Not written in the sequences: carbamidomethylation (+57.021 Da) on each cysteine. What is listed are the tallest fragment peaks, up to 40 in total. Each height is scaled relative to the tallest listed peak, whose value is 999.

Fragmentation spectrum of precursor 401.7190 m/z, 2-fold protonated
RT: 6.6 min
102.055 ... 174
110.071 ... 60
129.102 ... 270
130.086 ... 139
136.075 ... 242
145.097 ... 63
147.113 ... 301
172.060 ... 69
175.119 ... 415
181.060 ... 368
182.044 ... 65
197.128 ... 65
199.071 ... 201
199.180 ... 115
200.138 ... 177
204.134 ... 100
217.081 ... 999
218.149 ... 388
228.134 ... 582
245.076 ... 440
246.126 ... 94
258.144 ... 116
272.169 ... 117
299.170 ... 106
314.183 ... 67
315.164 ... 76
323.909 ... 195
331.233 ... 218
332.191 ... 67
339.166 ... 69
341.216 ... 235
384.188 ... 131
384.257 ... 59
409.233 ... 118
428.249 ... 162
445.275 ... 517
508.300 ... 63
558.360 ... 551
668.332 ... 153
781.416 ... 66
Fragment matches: [(147.113, "y(1)"), (218.149, "y(2)"), (331.233, "y(3)"), (445.275, "y(4)"), (558.360, "y(5)"), (245.076, "b(2)"), (129.102, "y(1)-H2O"), (130.086, "y(1)-NH3"), (200.138, "y(2)-H2O"), (428.249, "y(4)-NH3"), (217.081, "a(2)"), (228.134, "int. IN"), (299.170, "int. NLA"), (341.216, "int. INL"), (102.055, "immonium E")]
Leading candidate: DEINLAK (99%)
Molecular formula: C34H59N9O13 | Monoisotopic mass: 801.4232 Da | Precursor error: +0.3 ppm | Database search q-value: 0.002 | Neutral mass: 801.423 Da

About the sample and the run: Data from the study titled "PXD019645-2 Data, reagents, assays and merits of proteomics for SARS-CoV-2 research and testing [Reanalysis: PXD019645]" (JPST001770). Proteolysis: trypsin. Data were collected on Orbitrap Fusion Lumos.